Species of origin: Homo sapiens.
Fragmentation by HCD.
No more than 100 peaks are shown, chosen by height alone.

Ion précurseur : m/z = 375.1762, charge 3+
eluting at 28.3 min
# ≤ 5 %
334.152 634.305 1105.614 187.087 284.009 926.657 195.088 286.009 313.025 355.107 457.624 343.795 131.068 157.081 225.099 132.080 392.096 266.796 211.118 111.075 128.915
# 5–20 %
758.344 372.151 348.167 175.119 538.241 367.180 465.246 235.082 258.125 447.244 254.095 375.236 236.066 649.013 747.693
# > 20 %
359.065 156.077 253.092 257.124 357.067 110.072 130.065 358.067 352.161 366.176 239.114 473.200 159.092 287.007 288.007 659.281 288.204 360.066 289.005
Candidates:
  LDHVWTDTH (almost certain)
Modified residues: none
Chemical formula: C50H70N14O16
Precursor mass error: -2.4 ppm
Share of listed intensity explained: 54%
Species: Homo sapiens
Annotated peaks: 110.072 = Imm-H | 111.075 = Imm-H iso1 | 156.077 = y1 | 157.081 = y1 iso1 | 159.092 = Imm-W | 225.099 = DH-CO internal | 239.114 = y2-H2O | 253.092 = DH internal | 254.095 = DH internal iso1 | 257.124 = y2 | 258.125 = y2 iso1 | 348.167 = b3-H2O | 352.161 = DHV internal | 366.176 = b3 | 367.180 = b3 iso1 | 372.151 = y3 | 465.246 = b4 | 473.200 = y4 | 538.241 = DHVW internal | 659.281 = y5 | 758.344 = y6